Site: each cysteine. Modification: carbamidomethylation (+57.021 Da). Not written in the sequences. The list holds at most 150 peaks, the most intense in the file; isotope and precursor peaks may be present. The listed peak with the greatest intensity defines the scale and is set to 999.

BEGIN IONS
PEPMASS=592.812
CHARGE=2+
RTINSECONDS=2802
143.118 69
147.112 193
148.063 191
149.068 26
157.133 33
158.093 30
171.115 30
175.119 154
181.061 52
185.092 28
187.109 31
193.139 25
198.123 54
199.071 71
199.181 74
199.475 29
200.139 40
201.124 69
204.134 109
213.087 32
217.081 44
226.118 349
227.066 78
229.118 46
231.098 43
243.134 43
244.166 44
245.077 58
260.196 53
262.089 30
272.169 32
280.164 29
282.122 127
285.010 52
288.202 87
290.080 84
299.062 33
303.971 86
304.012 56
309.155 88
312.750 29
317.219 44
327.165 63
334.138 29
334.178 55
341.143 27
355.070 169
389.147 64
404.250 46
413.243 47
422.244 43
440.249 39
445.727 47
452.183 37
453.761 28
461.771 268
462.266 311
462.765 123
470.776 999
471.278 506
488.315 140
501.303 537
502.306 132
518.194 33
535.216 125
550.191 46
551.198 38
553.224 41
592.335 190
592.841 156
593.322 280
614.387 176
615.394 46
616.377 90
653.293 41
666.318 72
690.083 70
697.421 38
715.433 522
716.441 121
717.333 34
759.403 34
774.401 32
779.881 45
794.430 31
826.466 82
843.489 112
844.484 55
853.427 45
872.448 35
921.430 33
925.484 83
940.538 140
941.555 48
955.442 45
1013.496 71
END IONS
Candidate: EDPQTLPSLGK
Reliability: secure, 99%
Next best: none close
Modified residues: none
Cleavages seen: 9 of 10
From protein: Nestin (NES, A0AAA9SDR8)
Measured neutral mass: 1183.609 Da
Residues the ladder does not order: E1-D2
Peak labels: 147.112 is y1, 185.092 is int(PS), 187.109 is y2-NH3, 198.123 is int(PQ-CO), 201.124 is int(SL), 204.134 is y2, 213.087 is int(DP), 217.081 is a2, 226.118 is int(PQ), 227.066 is b2-H2O, 245.077 is b2, 309.155 is int(PQT-H2O), 317.219 is y3, 327.165 is int(PQT), 341.143 is int(DPQ), 404.250 is y4, 413.243 is y8-H2O++, 440.249 is int(PQTL), 461.771 is y9-H2O++, 462.266 is y9-NH3++, 462.765 is y9-NH3++ 13C, 470.776 is y9++, 471.278 is y9++ 13C, 501.303 is y5, 502.306 is y5 13C, 553.224 is b5-H2O, 614.387 is y6, 615.394 is y6 13C, 697.421 is y7-H2O, 715.433 is y7, 716.441 is y7 13C, 826.466 is y8-NH3, 843.489 is y8, 940.538 is y9

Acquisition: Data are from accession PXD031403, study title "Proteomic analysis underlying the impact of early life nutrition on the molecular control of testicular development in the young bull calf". In terms of species, the sample is from Bos taurus. Sample details: material: testes parenchyma. Digested with trypsin. Spectra were recorded on Q Exactive using HCD fragmentation.